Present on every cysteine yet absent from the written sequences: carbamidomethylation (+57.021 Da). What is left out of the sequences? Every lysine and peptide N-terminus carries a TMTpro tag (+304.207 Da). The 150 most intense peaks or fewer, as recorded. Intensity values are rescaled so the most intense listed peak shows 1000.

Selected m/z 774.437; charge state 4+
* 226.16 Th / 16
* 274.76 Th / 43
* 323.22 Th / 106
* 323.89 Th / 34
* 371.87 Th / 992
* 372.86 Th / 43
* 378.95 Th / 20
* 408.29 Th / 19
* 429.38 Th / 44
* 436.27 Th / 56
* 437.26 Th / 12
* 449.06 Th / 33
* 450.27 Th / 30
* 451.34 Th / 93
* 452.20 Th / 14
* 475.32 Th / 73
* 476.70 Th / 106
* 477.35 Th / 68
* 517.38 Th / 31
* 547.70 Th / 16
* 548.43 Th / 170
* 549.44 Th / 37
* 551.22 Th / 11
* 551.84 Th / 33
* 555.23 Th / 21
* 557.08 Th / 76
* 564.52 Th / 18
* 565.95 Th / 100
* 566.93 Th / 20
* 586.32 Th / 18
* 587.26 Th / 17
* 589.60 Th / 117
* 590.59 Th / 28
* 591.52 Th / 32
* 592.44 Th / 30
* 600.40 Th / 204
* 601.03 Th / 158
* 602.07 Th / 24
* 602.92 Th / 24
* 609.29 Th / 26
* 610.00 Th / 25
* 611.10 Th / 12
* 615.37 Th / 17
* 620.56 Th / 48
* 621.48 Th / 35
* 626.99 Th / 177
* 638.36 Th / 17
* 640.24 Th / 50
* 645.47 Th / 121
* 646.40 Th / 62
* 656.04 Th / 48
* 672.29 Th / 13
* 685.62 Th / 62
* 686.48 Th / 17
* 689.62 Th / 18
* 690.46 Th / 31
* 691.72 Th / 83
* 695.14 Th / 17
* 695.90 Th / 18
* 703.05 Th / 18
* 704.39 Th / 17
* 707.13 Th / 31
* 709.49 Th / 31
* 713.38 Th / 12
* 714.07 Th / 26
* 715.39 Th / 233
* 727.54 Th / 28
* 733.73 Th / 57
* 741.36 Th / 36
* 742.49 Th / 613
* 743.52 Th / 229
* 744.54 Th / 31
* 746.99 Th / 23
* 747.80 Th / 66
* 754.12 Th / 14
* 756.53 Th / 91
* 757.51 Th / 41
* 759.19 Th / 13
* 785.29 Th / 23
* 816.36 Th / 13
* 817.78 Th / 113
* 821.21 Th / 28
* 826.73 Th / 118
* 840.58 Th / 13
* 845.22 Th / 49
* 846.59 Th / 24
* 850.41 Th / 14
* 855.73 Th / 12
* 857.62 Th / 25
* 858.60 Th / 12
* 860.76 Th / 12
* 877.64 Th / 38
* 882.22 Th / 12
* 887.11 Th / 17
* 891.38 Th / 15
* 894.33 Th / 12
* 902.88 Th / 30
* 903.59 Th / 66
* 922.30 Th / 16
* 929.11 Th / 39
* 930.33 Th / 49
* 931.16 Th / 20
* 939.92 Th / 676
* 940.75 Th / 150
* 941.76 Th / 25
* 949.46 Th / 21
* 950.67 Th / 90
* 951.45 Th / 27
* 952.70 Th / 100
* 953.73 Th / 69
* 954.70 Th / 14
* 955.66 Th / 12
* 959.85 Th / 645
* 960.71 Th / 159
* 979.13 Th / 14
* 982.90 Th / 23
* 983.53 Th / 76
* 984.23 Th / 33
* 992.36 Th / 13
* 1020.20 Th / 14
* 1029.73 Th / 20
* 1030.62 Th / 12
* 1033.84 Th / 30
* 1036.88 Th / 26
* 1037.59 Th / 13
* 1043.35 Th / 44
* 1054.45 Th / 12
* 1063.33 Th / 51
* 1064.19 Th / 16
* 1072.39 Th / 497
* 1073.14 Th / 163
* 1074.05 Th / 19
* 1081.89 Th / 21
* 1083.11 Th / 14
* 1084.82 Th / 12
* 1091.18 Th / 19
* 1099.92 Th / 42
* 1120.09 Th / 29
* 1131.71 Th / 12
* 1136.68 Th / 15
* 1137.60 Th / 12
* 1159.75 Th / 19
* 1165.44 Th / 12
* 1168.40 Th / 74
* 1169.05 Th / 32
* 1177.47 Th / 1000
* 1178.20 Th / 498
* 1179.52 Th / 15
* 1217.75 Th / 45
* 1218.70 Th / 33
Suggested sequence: GIPLATGDTSPEPELLPGAPLPPPK plus a sodium ion in place of a proton (+21.982 Da), site not determined [good]
Species: Homo sapiens
Interpreted peaks: 1177.47 = b(21)++ | 371.87 = y(4)++ | 939.92 = y(15)++ | 959.85 = b(16)++ | 742.49 = y(4)+ | 1072.39 = b(19)++ | 743.52 = y(4)+ 13C | 548.43 = y(2)+ | 645.47 = y(3)+ | 826.73 = y(13)++ | 589.60 = y(9)++ | 323.22 = y(3)++ | 952.70 = y(6)+ | 565.95 = b(9)++ | 451.34 = y(1)+ | 756.53 = b(5)+ | 950.67 = b(16)-H2O++ | 475.32 = b(2)+ | 953.73 = y(6)+ 13C | 685.62 = b(4)+ | 646.40 = y(3)+ 13C | 1217.75 = b(10)+ | 757.51 = b(5)+ 13C | 549.44 = y(2)+ 13C | 1218.70 = b(10)+ 13C | 857.62 = b(6)+ | 1029.73 = b(8)+ | 686.48 = b(4)+ 13C | 452.20 = y(1)+ 13C | 858.60 = b(6)+ 13C | 1030.62 = b(8)+ 13C

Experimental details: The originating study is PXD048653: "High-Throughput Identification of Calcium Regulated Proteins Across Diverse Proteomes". Species of origin: Homo sapiens. Conditions of this sample: strain: HEK293T; material: cell lysate, soluble fraction after heating; treatment: thermal gradient 42-62 °C (PISA); fraction: 3. The peptides result from digestion with trypsin. The instrument was Orbitrap Eclipse, and the fragmentation method was CID. Fragments were measured at unit resolution, so match them within 0.5 m/z.